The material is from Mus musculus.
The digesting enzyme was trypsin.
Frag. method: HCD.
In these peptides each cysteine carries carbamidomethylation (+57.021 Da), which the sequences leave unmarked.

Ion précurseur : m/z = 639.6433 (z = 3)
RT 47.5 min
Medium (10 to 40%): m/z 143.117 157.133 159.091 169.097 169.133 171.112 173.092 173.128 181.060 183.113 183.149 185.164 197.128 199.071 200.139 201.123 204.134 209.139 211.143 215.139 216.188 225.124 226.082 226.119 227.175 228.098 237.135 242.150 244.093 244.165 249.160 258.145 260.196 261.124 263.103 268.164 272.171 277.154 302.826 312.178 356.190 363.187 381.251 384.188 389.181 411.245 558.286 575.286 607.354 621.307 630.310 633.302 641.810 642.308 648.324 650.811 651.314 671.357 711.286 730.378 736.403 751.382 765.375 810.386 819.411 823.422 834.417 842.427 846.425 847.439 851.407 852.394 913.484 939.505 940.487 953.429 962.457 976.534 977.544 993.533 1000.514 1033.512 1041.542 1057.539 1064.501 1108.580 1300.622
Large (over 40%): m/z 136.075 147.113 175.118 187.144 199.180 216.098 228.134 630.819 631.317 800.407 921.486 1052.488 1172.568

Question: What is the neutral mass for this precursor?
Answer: That works out to 1915.908 Da: (m/z − 1.00728) × 3.

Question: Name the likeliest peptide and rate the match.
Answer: SQGGSSLQDGSLELM(+15.99)VHR
ID confidence: very high, 99%

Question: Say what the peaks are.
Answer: 175.118 (y1) | 199.071 (b2-NH3) | 216.098 (b2) | 258.145 (internal-GSL) | 312.178 (y2) | 411.245 (y3) | 558.286 (y4) | 641.810 (y11-H2O 2+) | 642.308 (y11-NH3 2+) | 650.811 (y11 2+) | 651.314 (y11 2+ isotope) | 671.357 (y5) | 736.403 (y6-CH4SO) | 800.407 (y6) | 819.411 (y16-CH4SO 2+) | 851.407 (y16 2+) | 913.484 (y7) | 1000.514 (y8) | 1057.539 (y9) | 1172.568 (y10) | 1300.622 (y11)

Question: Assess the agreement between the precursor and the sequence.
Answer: The m/z calculates to 639.6425, so the error is +1.2 ppm.

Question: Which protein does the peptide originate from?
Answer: Lysosomal alpha-mannosidase (Man2b1, O09159), residues 799 to 816.

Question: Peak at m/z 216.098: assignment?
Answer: For m/z 216.098, the assignment is b2: the first 2 residues (SQ), charge 1+.

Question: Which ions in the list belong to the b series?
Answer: b2.